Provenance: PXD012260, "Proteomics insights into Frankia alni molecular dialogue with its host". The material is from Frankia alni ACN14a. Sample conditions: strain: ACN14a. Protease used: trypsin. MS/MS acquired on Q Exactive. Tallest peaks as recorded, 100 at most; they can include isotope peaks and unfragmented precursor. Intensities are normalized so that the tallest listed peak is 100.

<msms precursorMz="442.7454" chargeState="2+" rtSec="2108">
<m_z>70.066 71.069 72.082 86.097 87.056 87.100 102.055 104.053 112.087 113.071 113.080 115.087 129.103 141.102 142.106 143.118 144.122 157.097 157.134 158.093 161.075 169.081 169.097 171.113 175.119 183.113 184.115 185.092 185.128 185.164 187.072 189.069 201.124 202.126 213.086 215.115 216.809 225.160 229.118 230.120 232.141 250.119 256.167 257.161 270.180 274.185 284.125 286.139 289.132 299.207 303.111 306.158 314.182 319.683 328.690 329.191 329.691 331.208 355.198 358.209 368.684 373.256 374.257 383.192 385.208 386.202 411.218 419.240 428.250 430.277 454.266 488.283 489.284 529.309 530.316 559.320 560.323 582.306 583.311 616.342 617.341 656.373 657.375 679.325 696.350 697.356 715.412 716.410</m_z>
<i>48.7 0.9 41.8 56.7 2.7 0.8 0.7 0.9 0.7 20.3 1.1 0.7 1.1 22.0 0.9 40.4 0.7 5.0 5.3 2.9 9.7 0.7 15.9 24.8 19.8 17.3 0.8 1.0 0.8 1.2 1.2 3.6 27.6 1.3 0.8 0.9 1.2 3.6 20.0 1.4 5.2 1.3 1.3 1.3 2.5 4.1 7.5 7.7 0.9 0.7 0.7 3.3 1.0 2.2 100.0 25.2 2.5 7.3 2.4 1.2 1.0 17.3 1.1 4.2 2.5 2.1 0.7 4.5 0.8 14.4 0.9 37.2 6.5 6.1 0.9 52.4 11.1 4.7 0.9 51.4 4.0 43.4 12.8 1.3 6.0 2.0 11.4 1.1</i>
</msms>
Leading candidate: LDPADVVR - secure, 99%
Modified residues: none; Elemental formula: C38H65N11O13; Calculated mass: 883.4763 Da; Precursor error: -0.1 ppm; Share of listed intensity explained: 68%; Backbone bonds with an ion: 7 of 7; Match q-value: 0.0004; Observed mass: 883.476 Da; Residues the ladder does not order: none
Interpreted peaks:
m/z 175.12: y1 +R
m/z 274.19: y2 +V
m/z 373.26: y3 +V
m/z 488.28: y4 +D
m/z 559.32: y5 +A
m/z 656.37: y6 +P
m/z 328.69: y6++
m/z 386.20: y7++ +D
m/z 229.12: b2 +LD
m/z 158.09: y1-NH3
m/z 257.16: y2-NH3
m/z 319.68: y6-H2O++
m/z 201.12: a2
m/z 141.10: internal PA-CO
m/z 169.10: internal PA
m/z 185.09: internal DP-CO
m/z 187.07: internal AD
m/z 213.09: internal DP
m/z 284.13: internal DPA
m/z 286.14: internal ADV
m/z 383.19: internal PADV
m/z 385.21: internal ADVV
m/z 70.07: imm. P
m/z 72.08: imm. V
m/z 86.10: imm. L/I
m/z 112.09: imm. R-NH3
m/z 71.07: imm. P iso1
m/z 87.10: imm. L/I iso1
m/z 142.11: internal PA-CO iso1
m/z 202.13: a2 iso1
m/z 230.12: b2 iso1
m/z 329.19: y6++ iso1
m/z 329.69: y6++ iso2
m/z 374.26: y3 iso1
m/z 489.28: y4 iso1
m/z 560.32: y5 iso1
m/z 657.38: y6 iso1
Further peaks fit a co-eluting peptide: GLVGEVVGR/2 at m/z 443.26, with b2 171.11, y2 232.14, b3 270.18, y3 331.21, y4 430.28, y6 616.34, y7 715.41